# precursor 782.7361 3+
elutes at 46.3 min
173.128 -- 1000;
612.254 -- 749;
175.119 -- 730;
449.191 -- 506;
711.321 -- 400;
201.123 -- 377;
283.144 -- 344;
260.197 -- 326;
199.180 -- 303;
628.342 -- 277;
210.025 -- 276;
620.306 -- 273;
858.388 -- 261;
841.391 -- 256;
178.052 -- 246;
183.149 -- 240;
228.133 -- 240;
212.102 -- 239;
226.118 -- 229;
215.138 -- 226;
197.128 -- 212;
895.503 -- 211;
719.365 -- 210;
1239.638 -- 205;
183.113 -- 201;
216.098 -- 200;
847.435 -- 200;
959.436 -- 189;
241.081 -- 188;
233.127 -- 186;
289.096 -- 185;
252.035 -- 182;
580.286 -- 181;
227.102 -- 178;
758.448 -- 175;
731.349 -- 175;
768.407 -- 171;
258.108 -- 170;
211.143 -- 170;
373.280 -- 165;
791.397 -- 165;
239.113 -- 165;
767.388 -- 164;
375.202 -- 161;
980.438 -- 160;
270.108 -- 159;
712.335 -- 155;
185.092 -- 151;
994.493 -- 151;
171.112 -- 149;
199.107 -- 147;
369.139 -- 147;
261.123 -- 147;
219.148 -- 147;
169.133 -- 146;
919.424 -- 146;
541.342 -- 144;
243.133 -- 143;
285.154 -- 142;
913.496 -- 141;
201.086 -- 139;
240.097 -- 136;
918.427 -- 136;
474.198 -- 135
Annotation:
b2-NH3 199.107
y2 260.197
y3 373.280
b6 620.306
b7 719.365
y7 758.448
b8 847.435
y8 895.503
b9 994.493
y11 1239.638
Peptide candidates:
1. KSGEAFVQFLSQEHADQALLK (90%)
Formula: C105H164N28O33 | Error: -6.4 ppm | Backbone bonds with an ion: 9 of 20 | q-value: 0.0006 | Neutral mass: 2345.186 Da

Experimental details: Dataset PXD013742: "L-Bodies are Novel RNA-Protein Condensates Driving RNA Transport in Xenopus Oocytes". The sample was prepared from Xenopus laevis. enzyme=trypsin. The instrument was Q Exactive.